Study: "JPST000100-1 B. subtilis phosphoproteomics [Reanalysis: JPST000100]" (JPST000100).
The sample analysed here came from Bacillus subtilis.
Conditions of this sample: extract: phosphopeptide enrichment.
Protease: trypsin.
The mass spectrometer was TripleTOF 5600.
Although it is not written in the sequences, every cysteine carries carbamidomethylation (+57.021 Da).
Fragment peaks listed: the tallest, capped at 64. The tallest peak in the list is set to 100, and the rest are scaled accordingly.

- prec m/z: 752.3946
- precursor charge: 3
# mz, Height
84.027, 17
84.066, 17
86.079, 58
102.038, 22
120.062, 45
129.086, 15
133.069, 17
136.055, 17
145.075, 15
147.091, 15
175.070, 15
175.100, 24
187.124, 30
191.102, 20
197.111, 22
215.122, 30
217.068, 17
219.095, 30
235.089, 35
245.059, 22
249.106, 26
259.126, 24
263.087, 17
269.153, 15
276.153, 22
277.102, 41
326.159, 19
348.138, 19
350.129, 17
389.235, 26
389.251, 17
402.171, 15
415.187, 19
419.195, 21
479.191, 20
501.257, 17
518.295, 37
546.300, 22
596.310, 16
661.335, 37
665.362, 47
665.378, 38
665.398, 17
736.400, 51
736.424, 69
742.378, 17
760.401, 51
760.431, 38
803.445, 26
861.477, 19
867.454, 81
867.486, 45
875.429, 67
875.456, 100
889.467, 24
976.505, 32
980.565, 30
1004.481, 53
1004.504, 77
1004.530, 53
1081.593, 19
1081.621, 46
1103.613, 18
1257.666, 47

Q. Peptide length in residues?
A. Residue count: 19.

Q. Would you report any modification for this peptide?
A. No, nothing to report.

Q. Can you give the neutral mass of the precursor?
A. 2254.162 Da; that is (m/z − 1.00728) times 3.

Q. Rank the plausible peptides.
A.
#1 DFRELVDEVATLMAFEITR [99%]

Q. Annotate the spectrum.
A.
y3: 389.251
y4: 518.295
y5: 665.362
y6: 736.400
y7: 867.454
y9: 1081.593
b5: 661.335
b6: 760.401
b7: 875.429
b8: 1004.481
b3-NH3: 402.171
b6-H2O: 742.378
int(DEVA): 415.187

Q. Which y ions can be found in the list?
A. y3, y4, y5, y6, y7 and y9.

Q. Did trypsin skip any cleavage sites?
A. Yes: after R3 (1 in all).

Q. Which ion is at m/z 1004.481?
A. The m/z 1004.481 peak is b8, meaning the first 8 residues (DFRELVDE), charge 1+.